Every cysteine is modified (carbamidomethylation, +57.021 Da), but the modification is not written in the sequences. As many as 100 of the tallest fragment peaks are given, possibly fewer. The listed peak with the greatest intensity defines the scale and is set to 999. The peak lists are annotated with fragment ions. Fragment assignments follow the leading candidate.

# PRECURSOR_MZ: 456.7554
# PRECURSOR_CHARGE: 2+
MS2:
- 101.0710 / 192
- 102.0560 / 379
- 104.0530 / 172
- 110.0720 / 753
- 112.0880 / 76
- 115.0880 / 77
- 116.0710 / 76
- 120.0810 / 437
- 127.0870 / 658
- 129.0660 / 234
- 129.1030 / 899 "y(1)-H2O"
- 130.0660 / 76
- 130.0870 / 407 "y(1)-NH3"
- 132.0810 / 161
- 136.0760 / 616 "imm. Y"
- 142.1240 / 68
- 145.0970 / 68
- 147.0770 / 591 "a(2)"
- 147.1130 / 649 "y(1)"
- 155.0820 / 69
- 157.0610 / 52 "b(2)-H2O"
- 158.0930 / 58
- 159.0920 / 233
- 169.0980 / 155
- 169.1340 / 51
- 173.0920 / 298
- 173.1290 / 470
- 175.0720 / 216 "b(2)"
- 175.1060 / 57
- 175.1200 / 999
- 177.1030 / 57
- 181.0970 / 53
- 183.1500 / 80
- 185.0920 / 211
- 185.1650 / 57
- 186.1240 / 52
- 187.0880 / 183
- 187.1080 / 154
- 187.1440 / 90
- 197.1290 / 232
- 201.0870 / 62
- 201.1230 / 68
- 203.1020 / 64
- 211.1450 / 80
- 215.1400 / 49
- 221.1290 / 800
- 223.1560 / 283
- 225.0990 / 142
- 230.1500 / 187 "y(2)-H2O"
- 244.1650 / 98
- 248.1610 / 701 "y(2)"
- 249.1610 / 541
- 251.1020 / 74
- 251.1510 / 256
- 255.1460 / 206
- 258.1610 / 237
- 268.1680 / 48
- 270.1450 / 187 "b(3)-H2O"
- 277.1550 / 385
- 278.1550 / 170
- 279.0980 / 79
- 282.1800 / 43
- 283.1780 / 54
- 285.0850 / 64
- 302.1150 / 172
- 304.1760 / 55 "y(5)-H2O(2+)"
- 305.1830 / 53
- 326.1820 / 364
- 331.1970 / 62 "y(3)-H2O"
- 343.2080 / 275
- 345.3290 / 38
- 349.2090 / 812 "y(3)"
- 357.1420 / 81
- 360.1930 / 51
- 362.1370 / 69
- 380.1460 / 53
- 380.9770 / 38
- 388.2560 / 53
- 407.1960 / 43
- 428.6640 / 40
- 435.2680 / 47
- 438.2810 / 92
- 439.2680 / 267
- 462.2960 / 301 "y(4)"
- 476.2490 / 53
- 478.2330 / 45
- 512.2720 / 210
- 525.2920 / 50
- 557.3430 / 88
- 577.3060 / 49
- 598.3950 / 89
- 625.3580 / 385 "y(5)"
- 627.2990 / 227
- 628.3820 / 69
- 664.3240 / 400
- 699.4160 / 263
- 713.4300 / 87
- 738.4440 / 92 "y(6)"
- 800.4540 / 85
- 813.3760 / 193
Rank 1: SSLYITTK, almost certain
Modified residues: none
Molecular formula: C41H69N9O14
Error: -0.2 ppm
Share of listed intensity explained: 30%
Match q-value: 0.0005
Protein: Aldo-keto reductase family 1 member C13 (mig-5, Q1K5R1)
Position in protein: 99-106
Taxon: Neurospora crassa
Measured neutral mass: 911.496 Da
Order not fixed by the main ion series: none

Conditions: The analysed material came from Neurospora crassa. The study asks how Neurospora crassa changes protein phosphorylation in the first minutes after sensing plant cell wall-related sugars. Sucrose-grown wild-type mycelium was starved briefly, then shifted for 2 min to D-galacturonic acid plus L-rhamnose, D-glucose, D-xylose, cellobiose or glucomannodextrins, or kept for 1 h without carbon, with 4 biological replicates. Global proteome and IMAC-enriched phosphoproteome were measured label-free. The sample: strain: FGSC 2489; genotype: wild type; medium: Vogel's salts, pre-grown on 2% sucrose; treatment: D-galacturonic acid + L-rhamnose; dose: 1 mM each; time: 2 minute. Enzyme: trypsin. The instrument was Q Exactive.